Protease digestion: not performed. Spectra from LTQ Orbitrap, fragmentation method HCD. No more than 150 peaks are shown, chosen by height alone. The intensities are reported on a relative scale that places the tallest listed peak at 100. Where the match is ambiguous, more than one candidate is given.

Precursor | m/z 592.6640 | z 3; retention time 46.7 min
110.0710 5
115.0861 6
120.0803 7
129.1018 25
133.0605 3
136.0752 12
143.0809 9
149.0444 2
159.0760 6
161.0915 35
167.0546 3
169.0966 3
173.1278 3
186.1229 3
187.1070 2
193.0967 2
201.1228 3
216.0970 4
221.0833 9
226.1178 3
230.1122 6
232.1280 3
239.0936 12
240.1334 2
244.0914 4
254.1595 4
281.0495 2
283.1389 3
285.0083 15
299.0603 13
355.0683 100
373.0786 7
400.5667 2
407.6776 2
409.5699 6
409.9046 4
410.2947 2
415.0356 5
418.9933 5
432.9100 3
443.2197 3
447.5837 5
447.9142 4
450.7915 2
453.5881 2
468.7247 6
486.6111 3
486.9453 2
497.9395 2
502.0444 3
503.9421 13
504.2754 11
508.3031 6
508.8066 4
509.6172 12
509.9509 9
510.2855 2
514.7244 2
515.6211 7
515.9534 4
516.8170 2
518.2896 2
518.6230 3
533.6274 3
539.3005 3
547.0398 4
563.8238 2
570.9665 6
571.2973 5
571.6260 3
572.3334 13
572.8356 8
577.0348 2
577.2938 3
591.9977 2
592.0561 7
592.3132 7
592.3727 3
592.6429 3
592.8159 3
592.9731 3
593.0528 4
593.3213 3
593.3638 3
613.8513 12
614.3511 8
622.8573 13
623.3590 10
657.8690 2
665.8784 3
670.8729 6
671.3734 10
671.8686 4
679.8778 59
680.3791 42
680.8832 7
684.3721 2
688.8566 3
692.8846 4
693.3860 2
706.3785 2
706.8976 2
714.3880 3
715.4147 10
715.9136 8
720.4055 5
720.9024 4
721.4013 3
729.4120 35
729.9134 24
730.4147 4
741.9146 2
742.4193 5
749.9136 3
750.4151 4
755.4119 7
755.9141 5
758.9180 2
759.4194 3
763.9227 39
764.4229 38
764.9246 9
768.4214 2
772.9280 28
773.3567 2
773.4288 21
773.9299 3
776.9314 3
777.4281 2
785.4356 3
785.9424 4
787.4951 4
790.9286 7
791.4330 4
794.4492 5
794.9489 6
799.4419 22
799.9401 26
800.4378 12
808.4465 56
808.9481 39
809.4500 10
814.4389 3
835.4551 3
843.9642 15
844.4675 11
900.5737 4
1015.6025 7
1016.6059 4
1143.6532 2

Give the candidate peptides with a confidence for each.
KKRNFILDQTNVSAAA, probability 0.99

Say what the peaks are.
120.08 is imm. F, 129.10 is b2++, 143.08 is y2-H2O, 159.08 is int(SA), 161.09 is y2, 169.10 is int(VS-H2O), 187.11 is int(VS), 216.10 is int(TN), 230.11 is int(QT), 232.13 is y3, 244.09 is int(DQ), 443.22 is int(QTNV), 450.79 is b7++, 508.30 is b8++, 508.81 is b8++ isotope, 563.82 is b9-NH3++, 572.33 is b9++, 572.84 is b9++ isotope, 613.85 is b10-H2O++, 614.35 is b10-H2O++ isotope, 622.86 is b10++, 623.36 is b10++ isotope, 670.87 is b11-H2O++, 671.37 is b11-H2O++ isotope, 679.88 is b11++, 680.38 is b11++ isotope, 680.88 is b11++ 2nd isotope, 720.41 is b12-H2O++, 720.90 is b12-H2O++ isotope, 721.40 is b12-H2O++ 2nd isotope, 729.41 is b12++, 729.91 is b12++ isotope, 730.41 is b12++ 2nd isotope, 763.92 is b13-H2O++, 764.42 is b13-H2O++ isotope, 764.92 is b13-H2O++ 2nd isotope, 772.93 is b13++, 773.43 is b13++ isotope, 773.93 is b13++ 2nd isotope, 787.50 is b6, 799.44 is b14-H2O++, 799.94 is b14-NH3++, 800.44 is b14-NH3++ isotope, 808.45 is b14++, 808.95 is b14++ isotope, 809.45 is b14++ 2nd isotope, 835.46 is b15-NH3++, 843.96 is b15++, 844.47 is b15++ isotope, 900.57 is b7, 1015.60 is b8, 1016.61 is b8 isotope, 1143.65 is b9

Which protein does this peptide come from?
Heterogeneous nuclear ribonucleoprotein U (HNRNPU, Q00839), residues 573 to 588.